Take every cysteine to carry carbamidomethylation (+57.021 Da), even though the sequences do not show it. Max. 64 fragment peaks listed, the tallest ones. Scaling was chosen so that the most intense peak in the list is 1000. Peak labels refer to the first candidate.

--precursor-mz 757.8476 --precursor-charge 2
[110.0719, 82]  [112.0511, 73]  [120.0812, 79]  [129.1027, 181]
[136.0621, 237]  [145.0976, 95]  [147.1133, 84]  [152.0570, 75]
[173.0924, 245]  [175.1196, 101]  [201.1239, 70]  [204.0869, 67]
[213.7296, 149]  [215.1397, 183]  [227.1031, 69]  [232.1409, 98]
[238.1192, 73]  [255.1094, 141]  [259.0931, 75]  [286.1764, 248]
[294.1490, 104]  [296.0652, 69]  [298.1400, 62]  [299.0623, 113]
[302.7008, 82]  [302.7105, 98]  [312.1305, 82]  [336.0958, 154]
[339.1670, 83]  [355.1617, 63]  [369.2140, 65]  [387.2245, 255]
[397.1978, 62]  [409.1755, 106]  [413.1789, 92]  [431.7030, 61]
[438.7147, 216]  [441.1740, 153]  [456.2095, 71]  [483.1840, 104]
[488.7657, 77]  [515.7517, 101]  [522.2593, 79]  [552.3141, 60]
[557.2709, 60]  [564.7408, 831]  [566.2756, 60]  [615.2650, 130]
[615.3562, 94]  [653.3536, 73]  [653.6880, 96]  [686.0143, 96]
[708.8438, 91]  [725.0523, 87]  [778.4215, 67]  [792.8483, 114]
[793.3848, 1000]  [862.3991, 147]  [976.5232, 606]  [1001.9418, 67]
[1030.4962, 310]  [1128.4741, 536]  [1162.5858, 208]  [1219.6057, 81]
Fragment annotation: a2 = 145.10 | b2 = 173.09 | y1 = 175.12 | internal-IT = 215.14 | b3 = 286.18 | internal-PGT(ph) = 336.10 | b4-18 = 369.21 | b4 = 387.22 | y7(2+) = 397.20 | y8-98(2+) = 438.71 | y10-98(2+) = 515.75 | y10(2+) = 564.74 | y11-98(2+) = 566.28 | y11(2+) = 615.27 | y7 = 793.38 | y10-98 = 1030.50 | y10 = 1128.47
Putative peptide: TAITPGT(ph)PPSYSSR
How sure: 90%
Modified residues: phosphorylation on T7; Formula: C62H100N17O25P; Monoisotopic mass: 1513.6814 Da; Precursor mass error: -0.5 ppm; Share of listed intensity explained: 48%; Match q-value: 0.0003; Protein: Microtubule-associated protein 2 (MAP2, P11137); Precursor neutral mass: 1513.681 Da

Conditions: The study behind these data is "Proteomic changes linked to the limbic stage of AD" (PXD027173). Organism: Homo sapiens. The sample: material: brain tissue, hippocampal formation; clinical group: Alzheimer's disease (Braak stage III-IV); extract: Fe(III)-IMAC phosphopeptide enrichment. Proteolytic enzyme: trypsin. Mass spectrometer: Q Exactive HF. Fragmentation method: HCD.